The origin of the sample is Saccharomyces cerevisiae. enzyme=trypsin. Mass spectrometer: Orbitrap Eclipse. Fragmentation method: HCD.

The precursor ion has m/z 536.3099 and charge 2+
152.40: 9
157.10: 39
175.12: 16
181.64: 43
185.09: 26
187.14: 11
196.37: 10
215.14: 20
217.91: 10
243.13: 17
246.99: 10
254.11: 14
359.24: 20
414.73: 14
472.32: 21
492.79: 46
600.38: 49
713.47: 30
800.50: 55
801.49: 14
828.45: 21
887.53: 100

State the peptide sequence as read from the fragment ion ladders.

With m/z 536.3099 and charge 2+, the precursor has a neutral mass of 1070.605 Da.

y fragments, read from the C-terminus, starting with one water and one proton (19.018):
y1 175.12: +156.10 = R
y3 359.24: +184.12 = a gap consistent with A + L/I
y4 472.32: +113.08 = L/I
y5 600.38: +128.06 = Q
y6 713.47: +113.09 = L/I
y7 800.50: +87.03 = S
y8 887.53: +87.03 = S
Going from the last y ion to the whole peptide (MH+): 184.08 = a gap consistent with P + S

These singly charged ions give only part of the sequence: (184.08 Da)SSLQL(184.12 Da)R. L stands for leucine or isoleucine, which have the same mass.

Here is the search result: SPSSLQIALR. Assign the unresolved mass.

SP weighs 184.085, for the gap of 184.08.
AL weighs 184.121, for the gap of 184.12.
The peptide's calculated mass is 1070.608 Da.

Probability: 0.99
Marked peaks: y(1) 175.12, y(3) 359.24, y(4) 472.32, y(5) 600.38, y(6) 713.47, y(7) 800.50, y(8) 887.53, y(9)++ 492.79, b(2) 185.09, b(3)-H2O 254.11, a(2) 157.10